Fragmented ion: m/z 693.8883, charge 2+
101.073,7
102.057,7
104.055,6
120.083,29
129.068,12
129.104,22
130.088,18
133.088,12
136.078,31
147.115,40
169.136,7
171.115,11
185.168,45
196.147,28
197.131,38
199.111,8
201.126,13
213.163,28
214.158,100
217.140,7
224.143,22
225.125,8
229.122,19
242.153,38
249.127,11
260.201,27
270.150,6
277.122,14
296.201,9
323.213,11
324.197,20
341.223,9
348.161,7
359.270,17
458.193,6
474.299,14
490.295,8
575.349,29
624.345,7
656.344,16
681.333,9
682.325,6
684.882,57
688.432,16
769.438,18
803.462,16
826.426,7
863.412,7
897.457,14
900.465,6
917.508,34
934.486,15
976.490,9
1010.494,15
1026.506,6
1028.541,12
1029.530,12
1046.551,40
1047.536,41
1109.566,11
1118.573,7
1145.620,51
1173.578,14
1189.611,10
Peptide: QIVENDITDVLK
Confidence in the match: 99%
Other possibilities: none in contention
PTMs: none; Elemental formula: C60H103N15O22; Error: +15.7 ppm; Cleavages seen: 10 of 11; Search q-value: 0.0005; Protein match: ATP-dependent 6-phosphofructokinase (pfkA, A0A1D2KC71); Measured neutral mass: 1385.762 Da; Termini: one end was not made by the enzyme
Labelled peaks:
- 147.115: y1
- 260.201: y2
- 359.270: y3
- 474.299: y4
- 575.349: y5
- 688.432: y6
- 803.462: y7
- 917.508: y8
- 1046.551: y9
- 1145.620: y10
- 242.153: b2
- 341.223: b3
- 129.104: y1-H2O
- 130.088: y1-NH3
- 1028.541: y9-H2O
- 1029.530: y9-NH3
- 224.143: b2-H2O
- 225.125: b2-NH3
- 323.213: b3-H2O
- 324.197: b3-NH3
- 681.333: b6-H2O
- 1010.494: b9-H2O
- 1109.566: b10-H2O
- 101.073: a1
- 214.158: a2
- 684.882: parent-H2O²⁺
- 185.168: IV-CO internal
- 201.126: VE-CO internal
- 213.163: IV internal
- 229.122: VE internal
- 458.193: VEND internal
- 102.057: imm E

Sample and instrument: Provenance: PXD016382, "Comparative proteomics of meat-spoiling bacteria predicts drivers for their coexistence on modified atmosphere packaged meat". Recorded for this sample: material: bacterial cells; medium: meat simulation medium; time: exponential growth phase. Cleavage enzyme: trypsin. Instrument = Q Exactive HF-X; fragmentation = HCD.